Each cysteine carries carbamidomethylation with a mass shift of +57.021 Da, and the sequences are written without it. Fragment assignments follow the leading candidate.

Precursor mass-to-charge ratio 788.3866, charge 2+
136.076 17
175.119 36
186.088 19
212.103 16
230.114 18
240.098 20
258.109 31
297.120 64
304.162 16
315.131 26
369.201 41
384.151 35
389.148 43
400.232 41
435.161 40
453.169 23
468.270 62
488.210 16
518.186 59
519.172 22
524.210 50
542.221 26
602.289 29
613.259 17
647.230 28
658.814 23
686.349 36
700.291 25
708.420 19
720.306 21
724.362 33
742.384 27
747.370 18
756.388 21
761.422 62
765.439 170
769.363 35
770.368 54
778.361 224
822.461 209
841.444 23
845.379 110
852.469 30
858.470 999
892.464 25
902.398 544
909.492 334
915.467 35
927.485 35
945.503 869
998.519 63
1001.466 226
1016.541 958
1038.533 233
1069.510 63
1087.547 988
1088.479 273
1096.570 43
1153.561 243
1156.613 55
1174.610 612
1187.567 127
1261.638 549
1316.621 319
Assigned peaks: 175.119 = y1, 186.088 = GQ internal, 212.103 = SAA-18 internal, 230.114 = SAA internal, 297.120 = b3-18, 304.162 = y2, 315.131 = b3, 384.151 = b4-18, 542.221 = b6-18, 613.259 = b7-18, 686.349 = y14-18^2, 700.291 = b8-18, 761.422 = y7, 841.444 = y8-17, 858.470 = y8, 927.485 = y9-18, 945.503 = y9, 1016.541 = y10, 1174.610 = y12, 1261.638 = y13
Possible peptides:
1. EGQSSAASPSSAIVER - 0.99
Elemental formula: C63H106N20O27
Theoretical neutral mass: 1574.7536 Da
Intensity explained: 47%
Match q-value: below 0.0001
Protein match: Copper transport protein (BN1205_072010, B9QAP7)
Location: 279-294
Order taken from the database: E1-Q3, S5-A6, S10-V14
Probably mixed in: MAADVSVGGGESDQPR (2+, m/z 788.36): 389.148 = b4, 400.232 = y3, 602.289 = y5, 845.379 = b10, 902.398 = y9, 1001.466 = y10, 1187.567 = y12

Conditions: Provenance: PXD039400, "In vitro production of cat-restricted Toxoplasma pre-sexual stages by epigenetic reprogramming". Species in the dataset: Homo sapiens and Toxoplasma gondii RH. Sample conditions: strain: RH AP2XII-1 mAID / AP2XI-2 mAID; material: infected human foreskin fibroblast cells; genotype: AP2XII-1 and AP2XI-2 conditional double knockdown (auxin-inducible degron); treatment: indole-3-acetic acid (AP2 depletion); time: 48 h; medium: DMEM with 10% fetal bovine serum. Enzyme used for proteolysis: trypsin. Acquired on Q Exactive HF.